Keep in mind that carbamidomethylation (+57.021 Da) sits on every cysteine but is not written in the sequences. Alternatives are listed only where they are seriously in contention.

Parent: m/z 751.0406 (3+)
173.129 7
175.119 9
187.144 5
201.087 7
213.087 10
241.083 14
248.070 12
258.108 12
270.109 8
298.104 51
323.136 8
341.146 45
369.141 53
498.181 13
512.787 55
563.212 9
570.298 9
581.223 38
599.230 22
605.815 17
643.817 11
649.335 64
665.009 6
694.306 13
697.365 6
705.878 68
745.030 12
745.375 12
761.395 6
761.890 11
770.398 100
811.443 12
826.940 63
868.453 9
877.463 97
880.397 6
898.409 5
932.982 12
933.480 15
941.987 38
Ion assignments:
175.119  y1 +R
811.443  y7
512.787  y9^2 +GR
570.298  y10^2 +D
605.815  y11^2 +A
649.335  y12^2 +S
705.878  y13^2 +L
770.398  y14^2 +E
826.940  y15^2 +L
877.463  y16^2 +T
941.987  y17^2 +E
241.083  b2 +[-17.0265]-QE
298.104  b3 +G
369.141  b4 +A
498.181  b5 +E
599.230  b6 +T
697.365  y6-NH3
761.395  y14-H2O^2
761.890  y14-NH3^2
868.453  y16-H2O^2
932.982  y17-H2O^2
933.480  y17-NH3^2
581.223  b6-H2O
694.306  b7-H2O
213.087  a2
270.109  a3
341.146  a4
745.030  precursor-H2O^3
201.087  AE internal
258.108  EGA internal
Candidate peptides:
#1 [-17.0265]-QEGAETLELSADGRPVTTHTR (99%)
Elemental formula: C93H151N29O36; Calculated monoisotopic mass: 2250.0877 Da; Precursor mass error: +5.5 ppm; Matched intensity: 92%; Cleavages seen: 13 of 20; Protein: Vesicular glutamate transporter 1 (Slc17a7, Q3TXX4); Residues: 27-47; Measured neutral mass: 2250.100 Da; Order not shown by the fragments: Q1-E2, G13-R14, P15-T20

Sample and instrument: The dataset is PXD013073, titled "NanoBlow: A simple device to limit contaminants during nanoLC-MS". Sample source (organism): Mus musculus. Sample conditions: material: brain tryptic digest; dose: 100 ng peptide injected. Proteins were cut into peptides with trypsin. Fragmentation by HCD; spectra measured on Q Exactive.